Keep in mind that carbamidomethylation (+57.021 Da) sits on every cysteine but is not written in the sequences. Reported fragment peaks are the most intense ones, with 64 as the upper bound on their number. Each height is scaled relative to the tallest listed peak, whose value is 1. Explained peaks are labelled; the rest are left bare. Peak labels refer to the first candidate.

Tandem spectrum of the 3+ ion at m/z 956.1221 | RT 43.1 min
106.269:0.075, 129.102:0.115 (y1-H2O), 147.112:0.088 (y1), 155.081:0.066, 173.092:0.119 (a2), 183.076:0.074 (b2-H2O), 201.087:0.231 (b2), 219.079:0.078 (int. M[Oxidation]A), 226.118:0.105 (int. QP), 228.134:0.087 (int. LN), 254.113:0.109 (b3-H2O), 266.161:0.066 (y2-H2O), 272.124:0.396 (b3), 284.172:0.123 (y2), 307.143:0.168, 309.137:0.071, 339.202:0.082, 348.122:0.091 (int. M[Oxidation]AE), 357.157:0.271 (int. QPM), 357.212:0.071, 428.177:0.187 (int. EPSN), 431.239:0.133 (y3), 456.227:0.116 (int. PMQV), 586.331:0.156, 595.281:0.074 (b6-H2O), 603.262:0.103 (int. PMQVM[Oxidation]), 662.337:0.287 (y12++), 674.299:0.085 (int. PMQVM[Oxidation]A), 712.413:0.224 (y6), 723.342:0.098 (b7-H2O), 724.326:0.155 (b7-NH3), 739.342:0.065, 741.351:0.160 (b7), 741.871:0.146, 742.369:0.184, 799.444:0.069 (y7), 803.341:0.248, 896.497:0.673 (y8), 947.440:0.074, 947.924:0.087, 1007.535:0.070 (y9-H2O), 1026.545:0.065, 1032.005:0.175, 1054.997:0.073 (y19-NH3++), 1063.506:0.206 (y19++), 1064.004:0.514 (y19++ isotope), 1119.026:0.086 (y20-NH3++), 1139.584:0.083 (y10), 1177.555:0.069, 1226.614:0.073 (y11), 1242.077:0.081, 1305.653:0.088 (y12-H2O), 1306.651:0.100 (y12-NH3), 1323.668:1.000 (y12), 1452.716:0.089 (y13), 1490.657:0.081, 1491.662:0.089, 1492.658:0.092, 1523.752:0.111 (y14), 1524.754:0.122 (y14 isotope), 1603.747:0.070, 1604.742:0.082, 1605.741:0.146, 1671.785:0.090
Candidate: EAALNNQPMQVM[Oxidation]AEPSNEPSPALFHK 0.60; else EAALNNQPM[Oxidation]QVMAEPSNEPSPALFHK 0.40
Source protein: Histone-lysine N-methyltransferase SMYD1 (SMYD1, Q8NB12); Location: 463-488; Protein's organism: Homo sapiens; Observed mass: 2865.344 Da

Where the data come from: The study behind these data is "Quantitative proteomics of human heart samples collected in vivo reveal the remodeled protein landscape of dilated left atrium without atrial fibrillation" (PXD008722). The sample material stems from Homo sapiens. Deep label-free proteomics of cardiac biopsies taken during mitral valve surgery from patients with mitral valve regurgitation and dilated left atrium but no atrial fibrillation, comparing right atrium, left atrium and left ventricle. These runs cover only right atrial biopsies from three individuals, each pre-fractionated into 12 high-pH fractions. The sample: material: right atrium biopsy; clinical group: mitral valve regurgitation; fraction: 12. The enzyme used for digestion was trypsin. Setup: Q Exactive, HCD.